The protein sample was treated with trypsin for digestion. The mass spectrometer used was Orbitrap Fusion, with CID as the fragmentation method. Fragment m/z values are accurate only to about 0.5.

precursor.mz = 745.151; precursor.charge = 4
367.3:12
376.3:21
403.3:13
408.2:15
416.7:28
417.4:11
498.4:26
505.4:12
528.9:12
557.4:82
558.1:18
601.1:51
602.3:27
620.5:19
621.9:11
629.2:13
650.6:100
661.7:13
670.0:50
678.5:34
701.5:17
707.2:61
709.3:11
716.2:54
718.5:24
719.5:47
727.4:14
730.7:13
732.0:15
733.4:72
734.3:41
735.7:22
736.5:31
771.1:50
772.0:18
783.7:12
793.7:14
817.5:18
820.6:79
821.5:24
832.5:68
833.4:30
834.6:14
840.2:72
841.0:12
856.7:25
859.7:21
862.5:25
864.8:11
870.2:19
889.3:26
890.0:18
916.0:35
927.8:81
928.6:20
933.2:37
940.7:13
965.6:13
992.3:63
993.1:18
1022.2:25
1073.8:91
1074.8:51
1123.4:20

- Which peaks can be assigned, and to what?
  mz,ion
528.9,y9(2+)
557.4,y10(2+) +G
601.1,y11(2+) +S
650.6,y12(2+) +V
707.2,y13(2+) +I
771.1,y14(2+) +Q
820.6,y15(2+) +V
870.2,y16(2+) +V
927.8,y17(2+) +D
992.3,y18(2+) +E
1073.8,y19(2+) +Y
716.2,y19(3+)
1123.4,y20(2+) +V
733.4,b5
832.5,b6 +V
783.7,b12(2+)
840.2,b13(2+) +I
933.2,b15(2+) +VS
734.3,b5 iso1
833.4,b6 iso1

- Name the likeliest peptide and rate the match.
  {"(+229.16)-SATLMVYEDVVQIVSGFQGARPQPR": 0.99}

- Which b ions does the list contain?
  b5, b6, b12, b13 and b15.